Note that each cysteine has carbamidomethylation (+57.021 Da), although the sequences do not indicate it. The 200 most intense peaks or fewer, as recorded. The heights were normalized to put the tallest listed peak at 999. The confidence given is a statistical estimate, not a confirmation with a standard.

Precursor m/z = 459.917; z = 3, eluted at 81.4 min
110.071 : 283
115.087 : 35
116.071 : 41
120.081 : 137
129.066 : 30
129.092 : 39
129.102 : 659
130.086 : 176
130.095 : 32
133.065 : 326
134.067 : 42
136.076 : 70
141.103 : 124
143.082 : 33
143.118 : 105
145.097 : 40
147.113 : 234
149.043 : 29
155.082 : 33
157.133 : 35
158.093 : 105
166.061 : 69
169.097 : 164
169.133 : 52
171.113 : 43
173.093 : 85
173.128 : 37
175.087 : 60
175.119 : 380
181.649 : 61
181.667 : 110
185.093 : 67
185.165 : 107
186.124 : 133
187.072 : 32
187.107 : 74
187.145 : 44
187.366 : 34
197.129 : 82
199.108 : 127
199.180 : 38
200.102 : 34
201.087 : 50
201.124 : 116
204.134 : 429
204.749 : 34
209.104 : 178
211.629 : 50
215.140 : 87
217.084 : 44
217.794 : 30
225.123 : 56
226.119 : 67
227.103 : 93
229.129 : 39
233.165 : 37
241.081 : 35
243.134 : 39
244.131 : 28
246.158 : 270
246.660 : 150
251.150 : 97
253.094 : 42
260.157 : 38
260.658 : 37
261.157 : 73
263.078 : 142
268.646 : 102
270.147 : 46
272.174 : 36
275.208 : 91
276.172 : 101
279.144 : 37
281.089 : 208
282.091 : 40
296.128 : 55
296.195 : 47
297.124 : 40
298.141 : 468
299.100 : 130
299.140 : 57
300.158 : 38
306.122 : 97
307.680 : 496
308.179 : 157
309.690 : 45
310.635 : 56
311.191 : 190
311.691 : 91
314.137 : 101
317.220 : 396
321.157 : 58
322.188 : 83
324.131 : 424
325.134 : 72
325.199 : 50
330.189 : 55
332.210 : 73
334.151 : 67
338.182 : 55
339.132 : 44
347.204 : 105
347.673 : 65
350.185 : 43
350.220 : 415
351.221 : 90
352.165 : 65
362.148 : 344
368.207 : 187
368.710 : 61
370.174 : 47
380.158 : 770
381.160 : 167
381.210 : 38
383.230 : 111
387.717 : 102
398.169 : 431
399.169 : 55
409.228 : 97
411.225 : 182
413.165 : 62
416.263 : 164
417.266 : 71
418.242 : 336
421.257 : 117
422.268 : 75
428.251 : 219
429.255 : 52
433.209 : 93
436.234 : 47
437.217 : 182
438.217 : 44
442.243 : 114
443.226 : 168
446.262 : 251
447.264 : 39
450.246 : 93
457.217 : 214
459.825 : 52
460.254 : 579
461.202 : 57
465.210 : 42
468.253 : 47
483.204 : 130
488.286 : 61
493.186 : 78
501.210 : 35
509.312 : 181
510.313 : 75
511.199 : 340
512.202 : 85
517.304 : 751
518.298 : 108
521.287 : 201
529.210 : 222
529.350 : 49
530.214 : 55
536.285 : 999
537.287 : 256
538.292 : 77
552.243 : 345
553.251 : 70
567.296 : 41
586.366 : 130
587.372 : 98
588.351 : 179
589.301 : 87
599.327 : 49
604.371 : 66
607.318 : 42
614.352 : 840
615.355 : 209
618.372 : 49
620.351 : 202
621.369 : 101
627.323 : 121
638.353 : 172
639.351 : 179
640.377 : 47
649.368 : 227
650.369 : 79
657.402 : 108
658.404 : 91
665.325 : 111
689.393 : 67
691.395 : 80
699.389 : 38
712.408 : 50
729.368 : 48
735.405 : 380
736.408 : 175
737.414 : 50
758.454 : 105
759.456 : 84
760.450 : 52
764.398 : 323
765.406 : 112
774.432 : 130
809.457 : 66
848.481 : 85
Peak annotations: 147.11: y1+, 204.13: y2+, 317.22: y3+, 446.26: y4+, 517.30: y5+, 614.35: y6+, 307.68: y6++, 350.22: b3+, 421.26: b4+, 536.29: b5+, 268.65: b5++, 649.37: b6+, 764.40: b7+, 129.10: y1-H2O+, 130.09: y1-NH3+, 186.12: y2-H2O+, 187.11: y2-NH3+, 428.25: y4-H2O+, 332.21: b3-H2O+, 607.32: b12-H2O++, 185.17: a2+, 298.14: int PAE, 300.16: int ADI, 324.13: int HAD, 411.23: int PAEI, 413.17: int DPAE, 437.22: int IHAD, 110.07: Imm-H, 308.18: y6++ iso1, 325.13: int HAD iso1, 351.22: b3+ iso1, 429.26: y4-H2O+ iso1, 438.22: int IHAD iso1, 447.26: y4+ iso1, 537.29: b5+ iso1, 538.29: b5+ iso2, 615.36: y6+ iso1, 650.37: b6+ iso1, 765.41: b7+ iso1
Best hit: VIHADIDPAEIGK
Est. probability: 99%
Lower-ranked matches: none found
Chemical formula: C61H100N16O20 | Monoisotopic mass: 1376.7300 Da | Intensity explained: 37% | Bonds covered: 10 of 12 | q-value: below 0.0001 | Taxon: Mycobacterium tuberculosis | Precursor neutral mass: 1376.729 Da
Probably co-isolated: ALHGAAVATAVATAR/3 at m/z 460.60, with 175.12: y1+, 246.16: y2+, 322.19: b3+, 347.20: y3+, 418.24: y4+, 450.25: b5+, 521.29: b6+, 588.35: y6+, 620.35: b7+, 689.39: y7+, 691.40: b8+

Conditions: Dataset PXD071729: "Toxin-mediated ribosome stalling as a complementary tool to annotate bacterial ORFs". The origin of the sample is Mycobacterium tuberculosis H37Rv. The peptides come from proteins digested with trypsin. Acquisition was done on Orbitrap Eclipse.